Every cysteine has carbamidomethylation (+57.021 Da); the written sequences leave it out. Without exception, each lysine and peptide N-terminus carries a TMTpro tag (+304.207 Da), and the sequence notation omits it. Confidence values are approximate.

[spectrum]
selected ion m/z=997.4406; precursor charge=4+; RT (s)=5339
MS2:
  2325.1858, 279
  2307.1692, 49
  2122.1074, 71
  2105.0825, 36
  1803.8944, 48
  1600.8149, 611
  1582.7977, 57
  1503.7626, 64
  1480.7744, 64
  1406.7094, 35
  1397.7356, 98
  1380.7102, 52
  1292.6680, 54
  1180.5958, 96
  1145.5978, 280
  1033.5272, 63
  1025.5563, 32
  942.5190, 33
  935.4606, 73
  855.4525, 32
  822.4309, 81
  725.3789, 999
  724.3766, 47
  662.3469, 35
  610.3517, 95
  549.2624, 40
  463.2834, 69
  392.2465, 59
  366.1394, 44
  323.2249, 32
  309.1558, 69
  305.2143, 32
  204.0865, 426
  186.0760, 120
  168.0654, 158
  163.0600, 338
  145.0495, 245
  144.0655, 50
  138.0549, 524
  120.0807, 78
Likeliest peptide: SAFDPPNFPICLLGN[+1864.6342]R [probable, 90%]
Modifications: an N-glycan of composition HexNAc2Hex9 on N15
Monoisotopic mass: 3985.7343 Da
Explained intensity: 62%
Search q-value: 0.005
Protein: Solute carrier family 12 member 5 (Slc12a5, Q63633)
Species: Rattus norvegicus
Observed mass: 3985.733 Da
Fragment assignments: 120.0807 [imm(F)] | 138.0549 [oxonium HexNAc fragment] | 144.0655 [oxonium HexNAc fragment] | 168.0654 [oxonium HexNAc-2H2O] | 186.0760 [oxonium HexNAc-H2O] | 204.0865 [oxonium HexNAc] | 305.2143 [intact tag] | 309.1558 [int. PPN] | 366.1394 [oxonium HexHexNAc] | 392.2465 [b1] | 463.2834 [b2] | 610.3517 [b3] | 725.3789 [b4] | 822.4309 [b5] | 942.5190 [y8] | 1033.5272 [b7] | 1180.5958 [b8] | 1380.7102 [y12-17] | 1397.7356 [y12] | 2122.1074 [Y0] | 2325.1858 [Y1]

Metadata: The sample was obtained from Rattus norvegicus. Experimental condition: material: hippocampus; time: aged (70 weeks old at start); tmt mix: ethanol gavage and water gavage rats; fraction: 10. The proteins had been digested by trypsin. Instrument used: Q Exactive HF.